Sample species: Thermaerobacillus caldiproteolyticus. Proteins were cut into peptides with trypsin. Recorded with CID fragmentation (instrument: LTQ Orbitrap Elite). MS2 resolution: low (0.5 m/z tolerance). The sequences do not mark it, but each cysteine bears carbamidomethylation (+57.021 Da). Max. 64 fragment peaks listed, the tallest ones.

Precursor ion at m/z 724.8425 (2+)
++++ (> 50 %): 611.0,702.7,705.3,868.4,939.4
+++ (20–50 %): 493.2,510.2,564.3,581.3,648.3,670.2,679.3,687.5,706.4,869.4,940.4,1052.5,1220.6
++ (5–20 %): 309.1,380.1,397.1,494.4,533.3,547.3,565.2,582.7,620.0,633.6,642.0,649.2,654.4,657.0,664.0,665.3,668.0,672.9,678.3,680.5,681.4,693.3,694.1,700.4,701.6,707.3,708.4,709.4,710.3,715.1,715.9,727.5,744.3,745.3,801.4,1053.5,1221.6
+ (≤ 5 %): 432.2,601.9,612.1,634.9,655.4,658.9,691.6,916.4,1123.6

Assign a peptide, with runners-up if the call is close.
NNPALAYGDTEQR, probability 0.99

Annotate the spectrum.
432.2 y3 +EQR, 533.3 y4 +T, 648.3 y5 +D, 705.3 y6 +G, 868.4 y7 +Y, 939.4 y8 +A, 1052.5 y9 +L, 1123.6 y10 +A, 1220.6 y11 +P, 611.0 y11^2+, 397.1 b4, 510.2 b5 +L, 581.3 b6 +A, 744.3 b7 +Y, 801.4 b8 +G, 916.4 b9 +D, 309.1 b3-17, 380.1 b4-17, 493.2 b5-17, 564.3 b6-17, 494.4 b5-17 M+1, 565.2 b6-17 M+1, 649.2 y5 M+1, 706.4 y6 M+1, 745.3 b7 M+1, 869.4 y7 M+1, 940.4 y8 M+1, 1053.5 y9 M+1, 1221.6 y11 M+1